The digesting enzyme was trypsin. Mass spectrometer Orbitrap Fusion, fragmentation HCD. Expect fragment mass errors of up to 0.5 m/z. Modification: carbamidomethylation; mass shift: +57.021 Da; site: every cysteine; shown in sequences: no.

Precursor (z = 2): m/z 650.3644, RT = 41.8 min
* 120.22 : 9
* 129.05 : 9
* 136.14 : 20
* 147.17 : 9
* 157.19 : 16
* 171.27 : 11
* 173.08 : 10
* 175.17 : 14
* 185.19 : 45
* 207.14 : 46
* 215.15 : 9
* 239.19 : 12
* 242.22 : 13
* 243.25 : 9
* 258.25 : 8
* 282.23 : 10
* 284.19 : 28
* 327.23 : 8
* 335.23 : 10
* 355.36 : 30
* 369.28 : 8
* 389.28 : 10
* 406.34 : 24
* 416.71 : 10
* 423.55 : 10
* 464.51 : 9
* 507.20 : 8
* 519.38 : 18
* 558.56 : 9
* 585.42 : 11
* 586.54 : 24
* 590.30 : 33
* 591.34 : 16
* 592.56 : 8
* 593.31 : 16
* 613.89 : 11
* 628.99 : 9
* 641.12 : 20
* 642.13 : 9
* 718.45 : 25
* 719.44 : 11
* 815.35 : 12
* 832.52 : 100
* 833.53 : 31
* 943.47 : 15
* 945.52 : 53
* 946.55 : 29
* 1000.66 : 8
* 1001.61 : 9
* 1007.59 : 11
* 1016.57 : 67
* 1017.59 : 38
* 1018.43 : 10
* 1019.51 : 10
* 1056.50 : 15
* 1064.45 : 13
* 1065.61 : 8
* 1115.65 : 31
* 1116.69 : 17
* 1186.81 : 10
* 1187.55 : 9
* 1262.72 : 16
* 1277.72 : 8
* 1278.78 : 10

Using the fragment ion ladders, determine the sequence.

The precursor's neutral mass is 1298.714 Da, given m/z 650.3644 and charge 2+.

The y-ion series, read from the C-terminus, with a start of 19.018 (water plus a proton):
y1 175.17: +156.15 = R
y2 335.23: +160.06 = C(+57.02)
y3 406.34: +71.11 = A
y4 519.38: +113.04 = L/I
y5 590.30: +70.92 = A
y6 718.45: +128.15 = K/Q
y7 832.52: +114.07 = N
y8 945.52: +113.00 = L/I
y9 1016.57: +71.05 = A
y10 1115.65: +99.08 = V
y11 1186.81: +71.16 = A
Subtract the last y ion from the whole peptide (MH+): 112.91 = L/I

In the b series, reading runs from the N-terminus and begins at a proton (1.007):
b2 185.19: +184.18 = a gap that may be A + L/I, or P + S (this step gives no order)
b3 284.19: +99.00 = V
b4 355.36: +71.17 = A

We match the spectrum to IAVAINQAIACR, calculated mass 1298.713 Da. Note that the steps do not separate L from I or K from Q.

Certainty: 99%
Peak identities: 832.52 = y7+, 1016.57 = y9+, 945.52 = y8+, 185.19 = b2+, 1017.59 = y9+ isotope, 590.30 = y5+, 833.53 = y7+ isotope, 1115.65 = y10+, 355.36 = b4+, 946.55 = y8+ isotope, 284.19 = b3+, 718.45 = y6+, 406.34 = y3+, 519.38 = y4+, 1116.69 = y10+ isotope, 157.19 = a2+ or y1-H2O+, 591.34 = y5+ isotope, 175.17 = y1+, 719.44 = y6+ isotope, 1186.81 = y11+, 335.23 = y2+, 416.71 = y7++, 558.56 = y10++, 327.23 = a4+